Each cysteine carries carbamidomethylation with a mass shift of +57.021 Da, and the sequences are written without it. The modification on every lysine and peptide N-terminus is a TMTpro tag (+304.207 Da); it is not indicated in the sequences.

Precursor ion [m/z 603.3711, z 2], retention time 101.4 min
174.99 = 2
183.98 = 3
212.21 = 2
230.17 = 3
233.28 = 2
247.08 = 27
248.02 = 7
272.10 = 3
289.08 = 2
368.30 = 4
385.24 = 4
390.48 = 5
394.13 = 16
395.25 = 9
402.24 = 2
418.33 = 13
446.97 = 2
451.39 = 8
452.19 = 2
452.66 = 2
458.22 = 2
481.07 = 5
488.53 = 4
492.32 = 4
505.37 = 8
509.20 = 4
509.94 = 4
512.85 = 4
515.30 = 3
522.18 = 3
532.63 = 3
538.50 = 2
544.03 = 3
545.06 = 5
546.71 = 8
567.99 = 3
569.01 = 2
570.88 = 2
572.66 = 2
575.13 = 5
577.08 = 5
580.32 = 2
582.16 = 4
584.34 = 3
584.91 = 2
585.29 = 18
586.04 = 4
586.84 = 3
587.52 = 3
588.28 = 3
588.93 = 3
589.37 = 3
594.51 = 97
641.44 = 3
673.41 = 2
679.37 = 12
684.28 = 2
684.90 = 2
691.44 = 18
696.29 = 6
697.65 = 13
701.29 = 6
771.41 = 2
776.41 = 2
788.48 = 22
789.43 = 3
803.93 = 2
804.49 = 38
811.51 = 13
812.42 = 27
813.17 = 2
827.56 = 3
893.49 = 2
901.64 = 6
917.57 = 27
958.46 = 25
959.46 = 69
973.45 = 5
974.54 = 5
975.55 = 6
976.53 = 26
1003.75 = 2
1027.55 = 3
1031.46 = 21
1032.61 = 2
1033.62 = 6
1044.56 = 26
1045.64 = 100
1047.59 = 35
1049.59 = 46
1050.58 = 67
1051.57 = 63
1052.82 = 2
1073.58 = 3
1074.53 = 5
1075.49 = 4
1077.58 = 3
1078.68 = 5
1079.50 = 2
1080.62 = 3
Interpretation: LSWILNR 0.50 or LSWLINR 0.50
The sequence fits with Ile and with Leu.
Observed mass: 1204.728 Da
Fragment matches (best match):
272.10: y2-NH3
289.08: y2
385.24: y3-NH3
402.24: y3
418.33: b1
505.37: b2
515.30: y4
594.51: precursor-H2O^2
673.41: b3-H2O
691.44: b3
771.41: y6-NH3
788.48: y6
789.43: y6 M+1
804.49: b4
917.57: b5

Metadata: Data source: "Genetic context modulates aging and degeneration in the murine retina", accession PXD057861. The specimen is from Mus musculus. Conditions of this sample: material: retina; mixed conditions: nine mouse strains at 4, 12 and 18 months, both sexes, plus pooled carrier channel. Cleavage enzyme: trypsin. Tandem mass spectra were obtained on Orbitrap Eclipse by means of CID fragmentation. Fragment tolerance: 0.5 m/z.